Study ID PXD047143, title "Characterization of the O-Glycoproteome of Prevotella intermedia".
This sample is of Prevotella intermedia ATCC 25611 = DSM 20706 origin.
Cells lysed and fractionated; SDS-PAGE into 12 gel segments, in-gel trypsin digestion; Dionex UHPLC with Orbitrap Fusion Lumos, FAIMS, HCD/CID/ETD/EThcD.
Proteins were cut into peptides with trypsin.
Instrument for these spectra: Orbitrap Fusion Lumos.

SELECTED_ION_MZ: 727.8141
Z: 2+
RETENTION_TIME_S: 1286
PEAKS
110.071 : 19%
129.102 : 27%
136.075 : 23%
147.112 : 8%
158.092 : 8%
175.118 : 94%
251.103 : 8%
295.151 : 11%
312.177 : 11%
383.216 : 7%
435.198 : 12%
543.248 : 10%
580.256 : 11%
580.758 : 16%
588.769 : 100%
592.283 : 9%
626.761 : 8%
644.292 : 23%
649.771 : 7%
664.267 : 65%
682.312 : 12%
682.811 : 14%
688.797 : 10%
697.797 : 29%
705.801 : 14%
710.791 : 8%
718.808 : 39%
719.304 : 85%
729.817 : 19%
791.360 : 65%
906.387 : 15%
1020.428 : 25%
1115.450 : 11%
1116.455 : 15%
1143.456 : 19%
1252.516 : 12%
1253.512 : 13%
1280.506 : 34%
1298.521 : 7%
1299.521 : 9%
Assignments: 175.118: y1; 312.177: y2; 383.216: y3; 543.248: y4; 644.292: y5; 791.360: y6; 906.387: y7; 1020.428: y8; 588.769: y9++; 435.198: b3; 664.267: b5; 1143.456: b9; 1280.506: b10; 158.092: y1-NH3; 295.151: y2-NH3; 580.256: y9-NH3++; 251.103: a2; 1115.450: a9; 1252.516: a10; 718.808: precursor-H2O++; 719.304: precursor-NH3++; 110.071: Imm-H; 136.075: Imm-Y; 1116.455: a9 M+1; 1253.512: a10 M+1
Suggested sequence: YDRNDFTC(+57.02)AHR
Probability: 0.99
PTMs: carbamidomethylation on C8; Chemical formula: C60H87N21O20S; Theoretical neutral mass: 1453.6157 Da; Explained intensity: 79%; Backbone bonds with an ion: 9 of 10; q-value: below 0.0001; Protein match: Probable endolytic peptidoglycan transglycosylase RlpA (rlpA, A0A2M8TI23); Protein positions: 48-58; Measured neutral mass: 1453.614 Da; Stretches of unproven order: Y1-D2